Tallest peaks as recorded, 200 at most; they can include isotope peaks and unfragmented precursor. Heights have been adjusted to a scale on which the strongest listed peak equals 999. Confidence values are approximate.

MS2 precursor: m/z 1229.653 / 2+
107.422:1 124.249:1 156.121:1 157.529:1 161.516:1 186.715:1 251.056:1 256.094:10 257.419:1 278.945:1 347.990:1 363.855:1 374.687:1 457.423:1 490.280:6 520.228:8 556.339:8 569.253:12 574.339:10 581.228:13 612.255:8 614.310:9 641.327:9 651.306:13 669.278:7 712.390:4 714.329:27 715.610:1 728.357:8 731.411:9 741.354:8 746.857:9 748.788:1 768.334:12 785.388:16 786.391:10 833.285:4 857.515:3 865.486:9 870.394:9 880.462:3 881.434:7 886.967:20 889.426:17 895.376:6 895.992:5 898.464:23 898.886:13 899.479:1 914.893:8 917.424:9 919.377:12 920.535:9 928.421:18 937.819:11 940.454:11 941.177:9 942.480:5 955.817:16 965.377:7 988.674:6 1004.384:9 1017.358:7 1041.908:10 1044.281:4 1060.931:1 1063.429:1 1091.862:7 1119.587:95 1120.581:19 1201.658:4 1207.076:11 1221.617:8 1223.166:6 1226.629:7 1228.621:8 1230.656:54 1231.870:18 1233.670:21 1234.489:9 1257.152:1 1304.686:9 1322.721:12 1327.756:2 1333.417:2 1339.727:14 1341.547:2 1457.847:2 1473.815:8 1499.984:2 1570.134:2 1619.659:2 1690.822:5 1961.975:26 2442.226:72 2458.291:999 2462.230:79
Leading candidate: GESVQNVALSQILPSGFEIVNTR
Match probability: 60%
Precursor neutral mass: 2457.291 Da
Annotated peaks: y6 at 731.41; y10 at 1119.59; y13 +QIL at 1473.82; b8 at 785.39; b9 +L at 898.46; b12 +SQI at 1226.63; b13 +L at 1339.73; y12-H2O at 1327.76; b3-H2O at 256.09; b9-H2O at 880.46; b9-NH3 at 881.43; b13-NH3 at 1322.72; precursor at 2458.29; b8 iso1 at 786.39; y10 iso1 at 1120.58

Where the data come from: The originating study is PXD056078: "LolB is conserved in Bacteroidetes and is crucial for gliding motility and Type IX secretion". Organism of origin: Flavobacterium johnsoniae. For digestion, trypsin was used. Instrument | timsTOF Pro.